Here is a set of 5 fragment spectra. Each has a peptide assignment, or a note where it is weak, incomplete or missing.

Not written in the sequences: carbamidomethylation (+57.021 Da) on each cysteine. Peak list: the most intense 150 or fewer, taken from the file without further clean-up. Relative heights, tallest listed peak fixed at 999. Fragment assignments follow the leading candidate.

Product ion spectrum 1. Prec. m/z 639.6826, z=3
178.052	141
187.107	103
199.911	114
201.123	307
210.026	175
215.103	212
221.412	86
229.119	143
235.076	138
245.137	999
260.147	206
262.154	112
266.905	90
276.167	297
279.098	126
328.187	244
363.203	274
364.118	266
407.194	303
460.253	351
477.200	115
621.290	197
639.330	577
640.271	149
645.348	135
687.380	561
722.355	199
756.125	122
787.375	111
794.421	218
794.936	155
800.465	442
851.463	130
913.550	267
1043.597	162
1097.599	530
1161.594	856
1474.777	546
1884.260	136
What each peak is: 1161.594 (y10) | 1474.777 (y13) | 1097.599 (y10-CH4SO) | 276.167 (y2) | 328.187 (b3) | 215.103 (b2) | 722.355 (y6) | 645.348 (y11++) | 477.200 (internal M(+15.99)LDT) | 187.107 (a2)
First choice: VDIIGQKPLTQAM(+15.99)LDTR with an M+2 precursor
Match confidence: 0.90
Protein's organism: Drosophila melanogaster | Stretches of unproven order: V1-D2, G5-Q6, P8-Q11, A12-D15, T16-R17

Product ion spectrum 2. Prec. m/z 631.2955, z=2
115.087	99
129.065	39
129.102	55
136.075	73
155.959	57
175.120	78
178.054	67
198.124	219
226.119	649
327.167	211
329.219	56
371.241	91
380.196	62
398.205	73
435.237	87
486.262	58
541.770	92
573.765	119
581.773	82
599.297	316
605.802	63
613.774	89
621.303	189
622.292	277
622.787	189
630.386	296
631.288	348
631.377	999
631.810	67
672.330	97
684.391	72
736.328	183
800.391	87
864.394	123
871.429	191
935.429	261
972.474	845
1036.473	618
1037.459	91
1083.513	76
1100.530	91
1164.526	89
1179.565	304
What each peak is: 972.474 (y9-CH4SO) | 226.119 (b2) | 1036.473 (y9) | 599.297 (precursor-CH4SO++) | 622.292 (precursor-H2O++) | 935.429 (y8) | 198.124 (a2) | 327.167 (b3) | 871.429 (y8-CH4SO) | 621.303 (y5) | 736.328 (y6) | 864.394 (y7) | 573.765 (y10-H2O++) | 672.330 (y6-CH4SO) | 1100.530 (y10-CH4SO) | 371.241 (y3-CH4SO) | 1164.526 (y10) | 435.237 (y3) | 800.391 (y7-CH4SO) | 175.120 (y1) | 398.205 (b4) | 380.196 (b4-H2O)
First choice: PQTAQDADLM(+15.99)R
Match confidence: 0.99
Stretches of unproven order: A7-D8, L9-M10

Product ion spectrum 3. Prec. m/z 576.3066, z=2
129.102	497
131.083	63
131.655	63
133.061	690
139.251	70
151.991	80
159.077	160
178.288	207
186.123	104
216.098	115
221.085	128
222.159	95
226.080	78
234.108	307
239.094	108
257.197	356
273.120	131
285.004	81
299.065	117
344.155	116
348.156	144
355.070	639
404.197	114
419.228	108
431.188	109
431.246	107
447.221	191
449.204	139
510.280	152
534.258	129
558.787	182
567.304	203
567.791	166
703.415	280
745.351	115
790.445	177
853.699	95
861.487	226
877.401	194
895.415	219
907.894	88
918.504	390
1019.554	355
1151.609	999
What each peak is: 1151.609 (precursor) | 133.061 (y1) | 918.504 (b9) | 257.197 (b2) | 1019.554 (b10) | 234.108 (y2) | 703.415 (b6) | 861.487 (b8) | 895.415 (y9) | 567.304 (precursor-H2O++) | 877.401 (y9-H2O) | 447.221 (internal PSYV) | 790.445 (b7) | 567.791 (precursor-NH3++) | 159.077 (internal SA) | 510.280 (b10++) | 348.156 (internal PSY) | 449.204 (y5) | 273.120 (y3-H2O) | 534.258 (internal PSYVS) | 344.155 (y4-H2O) | 216.098 (y2-H2O) | 431.188 (y5-H2O) | 431.246 (b8++) | 131.083 (internal SA-CO)
First choice: KKPSYVSAGTN
Match confidence: 0.99
Protein's organism: Drosophila melanogaster | Stretches of unproven order: P3-V6

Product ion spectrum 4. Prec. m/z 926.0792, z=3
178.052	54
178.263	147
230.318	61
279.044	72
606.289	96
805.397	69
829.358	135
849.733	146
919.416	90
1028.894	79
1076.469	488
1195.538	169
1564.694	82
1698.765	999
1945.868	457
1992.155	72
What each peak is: 1698.765 (b14) | 1076.469 (y12) | 1945.868 (y20) | 829.358 (b6) | 919.416 (precursor-H2O+++)
First choice: NDRWQEPERPAGFDGSEGGQSAGGNR with an M+2 precursor
Match confidence: 0.60

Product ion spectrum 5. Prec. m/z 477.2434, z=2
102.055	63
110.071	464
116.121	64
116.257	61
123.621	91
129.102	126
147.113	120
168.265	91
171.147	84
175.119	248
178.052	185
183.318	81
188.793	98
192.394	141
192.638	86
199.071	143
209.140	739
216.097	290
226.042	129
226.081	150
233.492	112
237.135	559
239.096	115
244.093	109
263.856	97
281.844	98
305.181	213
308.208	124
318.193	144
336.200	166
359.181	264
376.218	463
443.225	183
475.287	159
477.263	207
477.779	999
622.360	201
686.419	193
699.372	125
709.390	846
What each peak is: 709.390 (y7) | 376.218 (y4) | 216.097 (a2) | 305.181 (y3) | 622.360 (y6) | 475.287 (y5) | 226.081 (b2-H2O) | 129.102 (y1-H2O) | 147.113 (y1) | 244.093 (b2) | 102.055 (immonium E)
First choice: NESFVAGTK with an M+1 precursor
Match confidence: 0.99
Protein's organism: Drosophila melanogaster | Stretches of unproven order: N1-E2, G7-T8

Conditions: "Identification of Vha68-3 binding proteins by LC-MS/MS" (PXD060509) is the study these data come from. The biological material was derived from Drosophila melanogaster. HA-tag immunoprecipitation from transfected S2 cells; SDS-PAGE, in-gel trypsin digestion, StageTip desalting; Easy-nLC 1200 C18 nanoLC, Orbitrap Fusion Lumos DDA with HCD; label-free quantification. Digestion enzyme: trypsin. MS/MS acquired on Orbitrap Fusion Lumos. Fragments with a clear isotope pattern were recalculated as singly charged ions.